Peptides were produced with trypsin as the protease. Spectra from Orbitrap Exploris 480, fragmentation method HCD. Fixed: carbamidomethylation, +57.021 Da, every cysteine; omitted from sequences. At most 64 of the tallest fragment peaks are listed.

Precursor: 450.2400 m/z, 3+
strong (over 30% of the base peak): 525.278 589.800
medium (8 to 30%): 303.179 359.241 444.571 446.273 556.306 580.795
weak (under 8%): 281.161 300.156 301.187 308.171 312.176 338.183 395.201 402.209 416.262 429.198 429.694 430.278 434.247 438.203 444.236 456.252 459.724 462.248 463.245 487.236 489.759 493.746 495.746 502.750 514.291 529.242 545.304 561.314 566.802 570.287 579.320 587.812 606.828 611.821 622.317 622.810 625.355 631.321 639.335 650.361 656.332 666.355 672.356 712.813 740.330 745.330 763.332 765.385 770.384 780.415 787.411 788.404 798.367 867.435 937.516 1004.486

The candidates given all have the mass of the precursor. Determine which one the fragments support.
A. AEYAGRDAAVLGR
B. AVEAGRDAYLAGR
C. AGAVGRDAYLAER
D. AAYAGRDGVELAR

Option: B; peptide: AVEAGRDAYLAGR. Matching b and y ions: 4 for A, 11 for B, 1 for C and 2 for D.

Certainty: 0.90
Explained peaks: y3 +AGR at 303.179; y4 +L at 416.262; y5 +Y at 579.320; y6 +A at 650.361; y7 +D at 765.385; y9²⁺ +GR at 489.759; y10²⁺ +A at 525.278; y11²⁺ +E at 589.800; y12²⁺ +V at 639.335; b3 +AVE at 300.156; b8 at 770.384; y11-H2O²⁺ at 580.795; precursor-H2O³⁺ at 444.236